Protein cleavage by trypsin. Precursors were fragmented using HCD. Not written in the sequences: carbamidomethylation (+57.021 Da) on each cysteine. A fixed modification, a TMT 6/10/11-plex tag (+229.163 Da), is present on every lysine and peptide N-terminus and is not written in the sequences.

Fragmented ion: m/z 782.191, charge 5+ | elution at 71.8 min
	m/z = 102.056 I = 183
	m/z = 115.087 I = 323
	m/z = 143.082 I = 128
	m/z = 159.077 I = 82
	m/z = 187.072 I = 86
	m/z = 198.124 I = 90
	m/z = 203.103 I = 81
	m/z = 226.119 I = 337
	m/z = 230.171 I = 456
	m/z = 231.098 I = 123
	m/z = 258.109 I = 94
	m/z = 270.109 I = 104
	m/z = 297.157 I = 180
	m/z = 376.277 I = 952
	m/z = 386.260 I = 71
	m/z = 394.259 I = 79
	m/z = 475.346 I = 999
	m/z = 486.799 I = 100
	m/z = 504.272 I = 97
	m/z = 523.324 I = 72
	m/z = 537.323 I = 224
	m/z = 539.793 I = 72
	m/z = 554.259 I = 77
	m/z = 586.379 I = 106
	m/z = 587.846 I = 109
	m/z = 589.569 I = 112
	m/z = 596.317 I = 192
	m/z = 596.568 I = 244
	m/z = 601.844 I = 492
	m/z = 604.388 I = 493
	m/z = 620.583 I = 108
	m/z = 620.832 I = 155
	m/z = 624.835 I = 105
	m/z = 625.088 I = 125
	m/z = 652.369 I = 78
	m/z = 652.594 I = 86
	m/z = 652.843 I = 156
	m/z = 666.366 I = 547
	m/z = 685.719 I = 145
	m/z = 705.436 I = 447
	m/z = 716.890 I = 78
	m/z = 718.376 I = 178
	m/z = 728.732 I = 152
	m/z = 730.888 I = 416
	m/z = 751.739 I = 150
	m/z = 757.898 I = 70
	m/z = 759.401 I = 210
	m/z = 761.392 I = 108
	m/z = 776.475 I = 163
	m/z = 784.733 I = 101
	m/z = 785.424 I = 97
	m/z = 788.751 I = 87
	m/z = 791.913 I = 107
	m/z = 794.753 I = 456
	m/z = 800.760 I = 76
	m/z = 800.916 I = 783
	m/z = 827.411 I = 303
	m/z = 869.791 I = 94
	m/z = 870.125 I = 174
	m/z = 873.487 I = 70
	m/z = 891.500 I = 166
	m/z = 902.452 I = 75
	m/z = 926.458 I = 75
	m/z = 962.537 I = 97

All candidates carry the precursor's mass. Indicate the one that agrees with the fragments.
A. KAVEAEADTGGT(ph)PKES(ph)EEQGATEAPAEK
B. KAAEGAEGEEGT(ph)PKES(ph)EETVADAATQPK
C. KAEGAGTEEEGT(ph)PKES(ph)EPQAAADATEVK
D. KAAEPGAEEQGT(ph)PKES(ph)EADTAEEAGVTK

Chosen: C (KAEGAGTEEEGT(ph)PKES(ph)EPQAAADATEVK). Looking at matched b and y ions, we get 2 for A, 1 for B, 16 for C and 2 for D.

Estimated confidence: 0.99
Explained peaks: 102.056 is imm(E) | 115.087 is AA-CO internal | 143.082 is AA internal | 159.077 is GT internal | 187.072 is EG internal | 198.124 is PQ-CO internal | 203.103 is TE-CO internal | 226.119 is PQ internal | 230.171 is tag ion | 231.098 is TE internal | 258.109 is AEG internal | 297.157 is PQA internal | 376.277 is y1 | 394.259 is b3++ | 475.346 is y2 | 486.799 is b6++ | 537.323 is b7++ | 554.259 is PQAAAD internal | 586.379 is y3-H2O | 601.844 is b8++ | 604.388 is y3 | 666.366 is b9++ | 705.436 is y4 | 718.376 is b14+++ | 730.888 is b10++ | 759.401 is b11++ | 761.392 is b15+++ | 776.475 is y5 | 800.916 is b12-H3PO4++ | 873.487 is y6-H2O | 891.500 is y6 | 962.537 is y7